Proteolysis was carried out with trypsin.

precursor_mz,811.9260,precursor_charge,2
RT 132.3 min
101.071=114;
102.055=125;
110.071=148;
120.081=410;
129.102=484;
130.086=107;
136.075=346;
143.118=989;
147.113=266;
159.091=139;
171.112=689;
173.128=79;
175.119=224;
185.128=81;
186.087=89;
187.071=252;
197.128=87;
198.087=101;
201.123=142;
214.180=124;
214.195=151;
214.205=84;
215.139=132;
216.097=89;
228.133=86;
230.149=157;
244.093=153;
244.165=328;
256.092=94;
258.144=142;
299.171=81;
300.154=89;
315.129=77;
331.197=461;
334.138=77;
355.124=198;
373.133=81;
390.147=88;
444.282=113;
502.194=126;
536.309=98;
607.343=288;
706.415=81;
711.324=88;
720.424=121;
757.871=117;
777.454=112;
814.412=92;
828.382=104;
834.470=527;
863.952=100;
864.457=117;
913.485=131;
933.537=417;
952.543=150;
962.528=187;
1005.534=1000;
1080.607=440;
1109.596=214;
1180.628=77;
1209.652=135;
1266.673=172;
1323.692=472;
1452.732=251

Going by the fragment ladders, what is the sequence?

With a charge of 2+, the precursor at m/z 811.9260 amounts to 1621.837 Da as a neutral molecule.

Reading from the C-terminal end, the y series starts at water plus a proton (19.018):
y1 147.113: +128.095 = K
y2 244.165: +97.052 = P
y3 331.197: +87.032 = S
y4 444.282: +113.085 = L/I
y5 607.343: +163.061 = Y
y6 720.424: +113.081 = L/I
y7 834.470: +114.046 = N
y8 933.537: +99.067 = V
y9 1080.607: +147.070 = F
y10 1209.652: +129.045 = E
y11 1266.673: +57.021 = G
y12 1323.692: +57.019 = G
y13 1452.732: +129.040 = E
How far from the last y ion to MH+? 170.11 = maybe A + V, or G + L/I; order not shown

b-ion ladder, read starting at the N-terminus, from a single proton (1.007):
b2 171.112: +170.105 = maybe A + V, or G + L/I; order not shown
b3 300.154: +129.042 = E

So far the sequence reads [170.105]EGGEFVNLYLSPK, with masses in place of the unread parts. Each L may be isoleucine.

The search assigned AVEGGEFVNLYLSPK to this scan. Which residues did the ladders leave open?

170.105 Da is AV, whose residues add up to 170.106.
Peptide mass: 1621.835 Da (calculated).

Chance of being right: 99%
Annotated peaks:
mz,ion
147.11,y1
244.17,y2
331.20,y3
444.28,y4
607.34,y5
720.42,y6
834.47,y7
933.54,y8
1080.61,y9
1209.65,y10
1266.67,y11
1323.69,y12
1452.73,y13
171.11,b2
300.15,b3
129.10,y1-H2O
130.09,y1-NH3
143.12,a2
173.13,int. LS-CO
187.07,int. EG
201.12,int. LS
228.13,int. NL
244.09,int. EGG
334.14,int. GEF
373.13,int. EGGE
102.06,imm E
120.08,imm F
136.08,imm Y